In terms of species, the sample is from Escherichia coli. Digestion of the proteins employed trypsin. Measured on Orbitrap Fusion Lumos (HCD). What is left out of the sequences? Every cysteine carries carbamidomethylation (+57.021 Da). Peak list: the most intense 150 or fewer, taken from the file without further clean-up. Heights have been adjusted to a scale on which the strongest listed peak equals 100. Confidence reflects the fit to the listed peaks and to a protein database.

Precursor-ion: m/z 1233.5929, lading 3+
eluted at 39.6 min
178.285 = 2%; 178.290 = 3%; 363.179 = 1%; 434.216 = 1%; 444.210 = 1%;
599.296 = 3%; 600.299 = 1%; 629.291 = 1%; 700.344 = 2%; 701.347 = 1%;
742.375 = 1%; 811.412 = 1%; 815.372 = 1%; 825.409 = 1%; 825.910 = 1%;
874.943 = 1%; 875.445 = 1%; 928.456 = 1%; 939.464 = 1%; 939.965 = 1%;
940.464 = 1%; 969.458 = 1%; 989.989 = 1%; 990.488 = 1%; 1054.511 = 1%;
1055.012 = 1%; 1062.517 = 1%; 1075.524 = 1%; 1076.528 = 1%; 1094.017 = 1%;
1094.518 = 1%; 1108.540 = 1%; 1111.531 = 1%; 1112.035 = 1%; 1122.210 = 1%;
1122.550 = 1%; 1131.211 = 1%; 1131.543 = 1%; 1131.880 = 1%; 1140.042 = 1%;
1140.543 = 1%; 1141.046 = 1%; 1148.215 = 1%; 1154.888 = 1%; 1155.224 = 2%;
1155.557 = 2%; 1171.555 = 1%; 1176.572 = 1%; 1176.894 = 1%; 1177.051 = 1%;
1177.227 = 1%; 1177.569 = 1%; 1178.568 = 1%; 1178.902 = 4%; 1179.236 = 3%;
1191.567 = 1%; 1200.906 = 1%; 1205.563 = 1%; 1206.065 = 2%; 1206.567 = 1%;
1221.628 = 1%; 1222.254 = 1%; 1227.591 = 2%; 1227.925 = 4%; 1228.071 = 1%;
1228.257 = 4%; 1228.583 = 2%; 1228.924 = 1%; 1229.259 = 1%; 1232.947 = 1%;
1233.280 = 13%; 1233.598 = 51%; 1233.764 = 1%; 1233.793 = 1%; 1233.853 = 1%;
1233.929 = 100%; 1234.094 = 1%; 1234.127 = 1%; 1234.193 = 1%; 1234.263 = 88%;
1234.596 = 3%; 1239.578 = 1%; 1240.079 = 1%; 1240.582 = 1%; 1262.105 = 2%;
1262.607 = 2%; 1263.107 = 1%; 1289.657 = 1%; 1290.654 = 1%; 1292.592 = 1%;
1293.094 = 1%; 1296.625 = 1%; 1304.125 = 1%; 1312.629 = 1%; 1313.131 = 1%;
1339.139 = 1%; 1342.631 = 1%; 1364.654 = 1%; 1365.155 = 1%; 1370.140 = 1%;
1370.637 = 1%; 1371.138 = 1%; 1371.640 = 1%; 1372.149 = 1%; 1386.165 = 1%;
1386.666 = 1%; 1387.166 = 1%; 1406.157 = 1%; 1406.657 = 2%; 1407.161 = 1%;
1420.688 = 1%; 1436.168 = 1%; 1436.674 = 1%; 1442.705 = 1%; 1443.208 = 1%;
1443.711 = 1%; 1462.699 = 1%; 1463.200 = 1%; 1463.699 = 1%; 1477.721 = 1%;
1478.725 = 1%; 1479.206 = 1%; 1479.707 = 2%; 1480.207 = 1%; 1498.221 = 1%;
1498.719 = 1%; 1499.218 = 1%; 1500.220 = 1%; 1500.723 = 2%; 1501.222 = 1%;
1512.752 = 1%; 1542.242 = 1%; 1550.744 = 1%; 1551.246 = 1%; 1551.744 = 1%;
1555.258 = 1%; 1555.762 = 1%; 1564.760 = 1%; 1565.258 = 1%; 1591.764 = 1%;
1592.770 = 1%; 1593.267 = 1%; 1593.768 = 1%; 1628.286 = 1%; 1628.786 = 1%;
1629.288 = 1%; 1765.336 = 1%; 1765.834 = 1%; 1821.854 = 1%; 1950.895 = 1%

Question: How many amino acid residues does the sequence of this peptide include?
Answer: The peptide is 36 residues long.

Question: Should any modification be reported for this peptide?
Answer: No reportable modification.

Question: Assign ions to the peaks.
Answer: 363.179 int. PGHA, 434.216 int. PGHAA, 444.210 b5+, 599.296 y6+, 600.299 y6+ M+1, 629.291 b8+, 700.344 y7+, 701.347 y7+ M+1, 742.375 b9+, 815.372 y8+, 825.409 b17++, 825.910 b17++ M+1, 874.943 b18++, 875.445 b18++ M+1, 928.456 y9+, 939.464 b19++, 939.965 b19++ M+1, 940.464 b19++ M+2, 989.989 b20++, 990.488 b20++ M+1, 1054.511 b21++, 1055.012 b21++ M+1, 1075.524 y10+, 1076.528 y10+ M+1, 1094.017 y20++, 1094.518 y20++ M+1, 1108.540 b12+, 1111.531 b22++, 1112.035 b22++ M+1, 1140.042 b23++, 1140.543 b23++ M+1, 1141.046 b23++ M+2, 1176.572 y11+, 1176.894 y34+++, 1177.227 y34+++ M+1, 1177.569 y34+++ M+2, 1205.563 b24++, 1206.065 b24++ M+1, 1206.567 b24++ M+2, 1221.628 b13+, 1227.591 prec-H2O+++, 1227.925 prec-NH3+++, 1228.257 prec-NH3+++ M+1, 1228.583 prec-NH3+++ M+2, 1228.924 prec-NH3+++ M+3, 1233.598 prec+++, 1239.578 y23++, 1240.079 y23++ M+1, 1240.582 y23++ M+2, 1262.105 b25++, 1262.607 b25++ M+1, 1263.107 b25++ M+2, 1289.657 y12+, 1290.654 y12+ M+1, 1304.125 b26-NH3++, 1312.629 b26++, 1313.131 b26++ M+1, 1364.654 y25++, 1365.155 y25++ M+1, 1386.165 b27++, 1386.666 b27++ M+1, 1387.166 b27++ M+2, 1420.688 y13+, 1442.705 b28++, 1443.208 b28++ M+1, 1443.711 b28++ M+2, 1477.721 y14+, 1478.725 y14+ M+1, 1479.206 y27++, 1479.707 y27++ M+1, 1480.207 y27++ M+2, 1500.220 b29++, 1500.723 b29++ M+1, 1501.222 b29++ M+2, 1512.752 b16+, 1542.242 b30-NH3++, 1550.744 b30++, 1551.246 b30++ M+1, 1551.744 b30++ M+2, 1555.258 y29-H2O++, 1555.762 y29-H2O++ M+1, 1591.764 y15+, 1592.770 y30++, 1593.267 y30++ M+1, 1593.768 y30++ M+2, 1628.286 y31++, 1628.786 y31++ M+1, 1629.288 y31++ M+2, 1821.854 y17+, 1950.895 y18+

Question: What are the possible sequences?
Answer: VASGEAGGITQHIGAYHVETENGMITFLDTPGHAAF (very strong)